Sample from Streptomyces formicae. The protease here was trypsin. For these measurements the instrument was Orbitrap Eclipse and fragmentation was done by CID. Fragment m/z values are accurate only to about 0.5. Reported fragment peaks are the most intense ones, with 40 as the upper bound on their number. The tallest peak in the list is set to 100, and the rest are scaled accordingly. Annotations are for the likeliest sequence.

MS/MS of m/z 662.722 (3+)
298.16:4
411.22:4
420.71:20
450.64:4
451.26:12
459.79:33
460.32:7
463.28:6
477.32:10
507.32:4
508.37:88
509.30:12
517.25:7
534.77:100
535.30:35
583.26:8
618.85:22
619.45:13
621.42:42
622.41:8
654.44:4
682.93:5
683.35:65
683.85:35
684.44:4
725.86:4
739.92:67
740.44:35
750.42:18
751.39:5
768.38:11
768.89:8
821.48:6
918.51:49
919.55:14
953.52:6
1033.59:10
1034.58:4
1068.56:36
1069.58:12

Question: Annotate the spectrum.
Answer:
451.26 → y_1
508.37 → y_2
621.42 → y_3
750.42 → y_4
821.48 → y_5
411.22 → y_5^2
918.51 → y_6
459.79 → y_6^2
1033.59 → y_7
654.44 → b_3
420.71 → b_5^2
953.52 → b_6
477.32 → b_6^2
1068.56 → b_7
534.77 → b_7^2
583.26 → b_8^2
618.85 → b_9^2
683.35 → b_10^2
739.92 → b_11^2
768.38 → b_12^2
509.30 → y_2 iso1
622.41 → y_3 iso1
751.39 → y_4 iso1
919.55 → y_6 iso1
1034.58 → y_7 iso1
1069.58 → b_7 iso1

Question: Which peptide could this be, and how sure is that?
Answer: (+304.21)-IVHADIDPAEIGK(+304.21) [high]